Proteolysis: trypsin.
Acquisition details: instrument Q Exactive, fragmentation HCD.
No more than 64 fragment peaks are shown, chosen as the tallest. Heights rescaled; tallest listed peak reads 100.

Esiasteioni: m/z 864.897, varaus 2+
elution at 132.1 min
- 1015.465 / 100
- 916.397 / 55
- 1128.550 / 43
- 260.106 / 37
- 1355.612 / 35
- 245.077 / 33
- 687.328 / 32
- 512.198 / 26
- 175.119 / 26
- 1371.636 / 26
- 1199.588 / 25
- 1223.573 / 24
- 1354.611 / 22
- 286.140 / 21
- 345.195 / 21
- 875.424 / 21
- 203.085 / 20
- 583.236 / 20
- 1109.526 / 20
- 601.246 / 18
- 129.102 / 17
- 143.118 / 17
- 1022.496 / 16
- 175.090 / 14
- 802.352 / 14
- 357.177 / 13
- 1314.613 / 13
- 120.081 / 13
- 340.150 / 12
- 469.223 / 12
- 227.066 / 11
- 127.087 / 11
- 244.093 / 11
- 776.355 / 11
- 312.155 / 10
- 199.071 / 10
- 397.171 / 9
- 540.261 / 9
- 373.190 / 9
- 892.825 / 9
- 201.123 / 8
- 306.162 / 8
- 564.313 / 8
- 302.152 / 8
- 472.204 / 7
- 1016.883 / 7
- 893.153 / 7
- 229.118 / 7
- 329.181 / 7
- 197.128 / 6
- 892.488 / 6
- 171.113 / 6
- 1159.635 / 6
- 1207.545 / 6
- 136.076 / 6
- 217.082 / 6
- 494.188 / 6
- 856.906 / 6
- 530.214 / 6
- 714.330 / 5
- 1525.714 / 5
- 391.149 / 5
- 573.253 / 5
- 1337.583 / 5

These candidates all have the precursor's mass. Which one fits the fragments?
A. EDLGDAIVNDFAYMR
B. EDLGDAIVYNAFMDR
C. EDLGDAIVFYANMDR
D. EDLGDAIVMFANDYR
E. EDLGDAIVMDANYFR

EDLGDAIVNDFAYMR (A).

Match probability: 0.99
Peak identities:
y8	1015.465
y7	916.397
y9	1128.550
y12-NH3 iso1	1355.612
b2	245.077
y5	687.328
b5-H2O	512.198
y1	175.119
y12	1371.636
y10	1199.588
y12-NH3	1354.611
int DLG	286.140
b6-H2O	583.236
b6	601.246
int LG-CO	143.118
y6	802.352
int LGDA	357.177
y11	1314.613
immonium F	120.081
b3-H2O	340.150
y3	469.223
b2-H2O	227.066
int GDA	244.093
b4-H2O	397.171
y4	540.261
int DL-CO	201.123
y2	306.162
int DL	229.118
int LG	171.113
immonium Y	136.076
a2	217.082
b5	530.214
b7	714.330
a6	573.253